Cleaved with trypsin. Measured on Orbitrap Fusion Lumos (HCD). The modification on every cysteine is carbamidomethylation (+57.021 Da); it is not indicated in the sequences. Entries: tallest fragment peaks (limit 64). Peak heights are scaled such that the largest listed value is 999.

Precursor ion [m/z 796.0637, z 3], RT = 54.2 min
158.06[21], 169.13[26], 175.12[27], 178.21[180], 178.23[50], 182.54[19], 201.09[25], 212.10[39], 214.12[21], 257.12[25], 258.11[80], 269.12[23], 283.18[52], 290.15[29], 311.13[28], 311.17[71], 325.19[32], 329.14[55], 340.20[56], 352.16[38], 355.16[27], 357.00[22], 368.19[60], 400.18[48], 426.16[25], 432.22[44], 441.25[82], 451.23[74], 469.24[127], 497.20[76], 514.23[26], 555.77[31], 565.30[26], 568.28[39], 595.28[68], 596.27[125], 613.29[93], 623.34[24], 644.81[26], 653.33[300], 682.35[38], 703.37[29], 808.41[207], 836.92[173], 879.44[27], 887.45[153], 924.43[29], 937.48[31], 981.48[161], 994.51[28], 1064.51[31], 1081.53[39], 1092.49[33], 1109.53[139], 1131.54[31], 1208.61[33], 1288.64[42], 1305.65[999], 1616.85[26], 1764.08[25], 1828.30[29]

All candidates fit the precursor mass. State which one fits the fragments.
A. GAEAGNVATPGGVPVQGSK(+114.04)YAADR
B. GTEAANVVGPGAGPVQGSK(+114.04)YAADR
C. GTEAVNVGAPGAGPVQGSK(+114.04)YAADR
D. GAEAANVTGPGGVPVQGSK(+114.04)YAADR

Result: D, GAEAANVTGPGGVPVQGSK(+114.04)YAADR.

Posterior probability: 99%
Marked peaks:
- y1, 175.12
- internal AE, 201.09
- internal GPG, 212.10
- internal NV, 214.12
- internal AAN, 257.12
- b3, 258.11
- internal GPGG, 269.12
- y2, 290.15
- b4-H2O, 311.13
- internal PGGV, 311.17
- internal PVQ, 325.19
- b4, 329.14
- b5, 400.18
- y4, 432.22
- internal PVQGS, 469.24
- b6-NH3, 497.20
- b6, 514.23
- y5, 595.28
- b7-NH3, 596.27
- b7, 613.29
- y11-NH3(2+), 644.81
- y11(2+), 653.33
- y15(2+), 808.41
- y16(2+), 836.92
- y17(2+), 887.45
- y8, 981.48
- b13-NH3, 1064.51
- b13, 1081.53
- y9, 1109.53
- y10, 1208.61
- y11, 1305.65